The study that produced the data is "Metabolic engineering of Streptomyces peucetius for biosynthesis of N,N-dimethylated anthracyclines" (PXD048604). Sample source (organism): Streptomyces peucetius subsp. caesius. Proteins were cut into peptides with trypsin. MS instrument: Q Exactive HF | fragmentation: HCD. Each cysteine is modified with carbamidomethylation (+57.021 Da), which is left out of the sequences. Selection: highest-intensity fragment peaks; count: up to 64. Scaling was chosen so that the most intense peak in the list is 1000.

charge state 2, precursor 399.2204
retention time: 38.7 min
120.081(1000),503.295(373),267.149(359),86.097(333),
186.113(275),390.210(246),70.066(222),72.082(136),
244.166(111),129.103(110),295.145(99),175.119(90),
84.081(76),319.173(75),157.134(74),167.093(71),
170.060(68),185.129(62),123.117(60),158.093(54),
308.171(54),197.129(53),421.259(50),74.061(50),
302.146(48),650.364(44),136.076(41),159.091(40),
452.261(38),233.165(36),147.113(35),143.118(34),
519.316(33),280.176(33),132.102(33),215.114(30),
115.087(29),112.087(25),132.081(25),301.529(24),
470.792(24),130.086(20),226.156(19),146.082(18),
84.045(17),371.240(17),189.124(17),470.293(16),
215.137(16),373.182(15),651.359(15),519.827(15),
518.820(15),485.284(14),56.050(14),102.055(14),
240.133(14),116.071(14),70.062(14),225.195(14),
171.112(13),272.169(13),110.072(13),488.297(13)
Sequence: FFLASGR
Conf.: highly likely
Modifications: none; Chemical formula: C38H56N10O9; Calculated monoisotopic mass: 796.4232 Da; Precursor error: +3.8 ppm; Order not shown by the fragments: S5-G6
Marked peaks: 175.119 is y1 | 319.173 is y3 | 390.210 is y4 | 503.295 is y5 | 650.364 is y6 | 295.145 is b2 | 158.093 is y1-NH3 | 215.114 is y2-NH3 | 302.146 is y3-NH3 | 373.182 is y4-NH3 | 485.284 is y5-H2O | 267.149 is a2 | 157.134 is internal-LA-CO | 185.129 is internal-LA | 86.097 is imm. L/I | 112.087 is imm. R-NH3 | 120.081 is imm. F